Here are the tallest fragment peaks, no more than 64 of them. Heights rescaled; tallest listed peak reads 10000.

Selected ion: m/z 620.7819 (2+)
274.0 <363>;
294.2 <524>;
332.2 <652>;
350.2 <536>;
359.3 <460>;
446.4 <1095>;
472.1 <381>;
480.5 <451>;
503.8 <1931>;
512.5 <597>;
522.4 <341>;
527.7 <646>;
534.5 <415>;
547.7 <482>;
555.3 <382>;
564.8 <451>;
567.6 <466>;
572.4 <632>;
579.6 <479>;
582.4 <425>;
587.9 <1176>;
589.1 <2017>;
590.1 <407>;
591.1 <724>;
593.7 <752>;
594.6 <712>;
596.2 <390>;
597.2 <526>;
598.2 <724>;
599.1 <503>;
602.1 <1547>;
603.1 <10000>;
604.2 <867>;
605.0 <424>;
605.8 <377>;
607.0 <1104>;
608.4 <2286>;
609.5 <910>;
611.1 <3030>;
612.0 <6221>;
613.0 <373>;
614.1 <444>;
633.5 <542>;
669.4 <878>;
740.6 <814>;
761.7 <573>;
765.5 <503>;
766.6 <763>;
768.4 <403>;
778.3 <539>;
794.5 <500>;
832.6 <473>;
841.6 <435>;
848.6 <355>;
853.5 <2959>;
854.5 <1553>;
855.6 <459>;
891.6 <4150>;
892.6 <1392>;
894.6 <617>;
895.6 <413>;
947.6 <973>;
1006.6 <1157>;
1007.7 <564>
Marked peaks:
y2 294.2
y4 480.5
y5 608.4
y7 794.5
y8 891.6
y8(2+) 446.4
y9 1006.6
y9(2+) 503.8
b3 350.2
b5 534.5
b6 633.5
b8 832.6
b9 947.6
b3-18 332.2
precursor-18(2+) 612.0
y5 isotope 609.5
y8 isotope 892.6
y9 isotope 1007.7
What it could be:
1. FSDPSVQADM[Oxidation]K 0.99
Mods: oxidation on M10 | Precursor mass error: +4.1 ppm | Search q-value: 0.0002

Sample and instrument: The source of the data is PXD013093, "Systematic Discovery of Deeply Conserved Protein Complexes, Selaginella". Sample origin: Selaginella moellendorffii. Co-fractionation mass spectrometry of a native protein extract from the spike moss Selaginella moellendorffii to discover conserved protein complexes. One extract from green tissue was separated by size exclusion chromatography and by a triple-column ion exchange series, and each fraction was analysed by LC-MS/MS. Protein digestion was performed with trypsin. What were the spectra measured on? Orbitrap Fusion Lumos. Fragment tolerance: 0.5 m/z.